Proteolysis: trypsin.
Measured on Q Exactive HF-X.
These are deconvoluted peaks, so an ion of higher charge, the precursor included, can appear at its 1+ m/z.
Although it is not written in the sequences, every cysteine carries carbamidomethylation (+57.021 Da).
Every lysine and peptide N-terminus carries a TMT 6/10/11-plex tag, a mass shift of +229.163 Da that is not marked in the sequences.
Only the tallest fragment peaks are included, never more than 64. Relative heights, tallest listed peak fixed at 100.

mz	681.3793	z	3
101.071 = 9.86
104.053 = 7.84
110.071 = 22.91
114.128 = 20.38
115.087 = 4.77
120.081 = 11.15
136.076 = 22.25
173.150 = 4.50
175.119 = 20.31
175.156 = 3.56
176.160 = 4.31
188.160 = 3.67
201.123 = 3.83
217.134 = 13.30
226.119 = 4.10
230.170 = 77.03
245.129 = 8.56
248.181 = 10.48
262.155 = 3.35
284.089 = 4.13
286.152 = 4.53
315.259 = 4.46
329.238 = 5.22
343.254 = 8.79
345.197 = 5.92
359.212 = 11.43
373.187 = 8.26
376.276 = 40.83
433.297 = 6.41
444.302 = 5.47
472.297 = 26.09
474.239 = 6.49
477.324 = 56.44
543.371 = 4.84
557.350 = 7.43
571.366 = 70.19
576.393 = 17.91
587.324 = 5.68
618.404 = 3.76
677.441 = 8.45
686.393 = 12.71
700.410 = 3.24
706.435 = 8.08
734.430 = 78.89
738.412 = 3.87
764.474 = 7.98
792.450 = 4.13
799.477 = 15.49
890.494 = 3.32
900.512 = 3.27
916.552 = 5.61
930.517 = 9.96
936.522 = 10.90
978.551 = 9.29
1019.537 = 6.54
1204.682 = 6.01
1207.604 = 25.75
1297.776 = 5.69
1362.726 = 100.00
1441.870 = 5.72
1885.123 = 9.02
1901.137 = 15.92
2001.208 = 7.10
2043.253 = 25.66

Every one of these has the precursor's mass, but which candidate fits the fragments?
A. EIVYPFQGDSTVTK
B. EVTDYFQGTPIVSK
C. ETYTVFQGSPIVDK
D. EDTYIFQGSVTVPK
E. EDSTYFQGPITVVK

Answer: A, EIVYPFQGDSTVTK.

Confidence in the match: secure, 99%
Peak assignments: 101.07 [imm. Q]; 120.08 [imm. F]; 136.08 [imm. Y]; 201.12 [TV internal]; 217.13 [PF-CO internal]; 230.17 [whole tag]; 245.13 [PF internal]; 359.21 [b1]; 373.19 [PFQ internal]; 376.28 [y1]; 444.30 [a2]; 472.30 [b2]; 477.32 [y2]; 543.37 [a3]; 571.37 [b3]; 576.39 [y3]; 677.44 [y4]; 706.44 [a4]; 734.43 [b4]; 764.47 [y5]; 936.52 [y7]; 978.55 [b6]